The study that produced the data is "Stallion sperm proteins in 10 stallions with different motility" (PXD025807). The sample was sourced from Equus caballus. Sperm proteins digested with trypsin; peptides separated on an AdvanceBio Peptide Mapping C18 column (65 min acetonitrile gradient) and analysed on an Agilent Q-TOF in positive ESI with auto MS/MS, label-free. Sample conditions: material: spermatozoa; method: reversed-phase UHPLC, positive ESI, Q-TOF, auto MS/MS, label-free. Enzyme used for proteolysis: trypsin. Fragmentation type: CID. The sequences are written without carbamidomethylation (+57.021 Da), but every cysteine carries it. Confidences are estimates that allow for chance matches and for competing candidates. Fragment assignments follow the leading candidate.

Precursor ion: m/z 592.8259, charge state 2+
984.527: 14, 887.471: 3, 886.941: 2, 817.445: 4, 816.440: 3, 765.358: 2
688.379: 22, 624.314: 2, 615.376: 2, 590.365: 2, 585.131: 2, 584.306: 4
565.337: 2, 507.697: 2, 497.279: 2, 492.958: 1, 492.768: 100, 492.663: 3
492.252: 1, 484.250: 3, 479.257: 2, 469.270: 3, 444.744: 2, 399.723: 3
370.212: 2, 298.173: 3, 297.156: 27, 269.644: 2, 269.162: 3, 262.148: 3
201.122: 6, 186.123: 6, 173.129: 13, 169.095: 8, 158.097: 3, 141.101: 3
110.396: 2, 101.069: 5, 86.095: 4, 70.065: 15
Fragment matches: 262.148 [y2+ +SR], 492.252 [y4+ +MV], 688.379 [y6+ +PV], 816.440 [y7+ +Q], 887.471 [y8+ +A], 984.527 [y9+ +P], 492.768 [y9++], 201.122 [b2+ +SL], 298.173 [b3+ +P], 497.279 [b5+ +AQ], 399.723 [y7-H2O++], 484.250 [y9-NH3++], 479.257 [b5-H2O+], 173.129 [a2+], 584.306 [precursor-NH3++], 141.101 [internal PA-CO], 169.095 [internal PA], 297.156 [internal PAQ], 624.314 [internal PAQPVM], 70.065 [imm P], 86.095 [imm L/I], 101.069 [imm Q]
Interpretation: SLPAQPVMVSR, near certain
Mods: none; Molecular formula: C51H89N15O15S; Monoisotopic mass: 1183.6383 Da; Bond coverage: 6 of 10; Precursor neutral mass: 1183.637 Da; Residues whose order the peaks leave open: S1-L2, P6-V7, M8-V9, S10-R11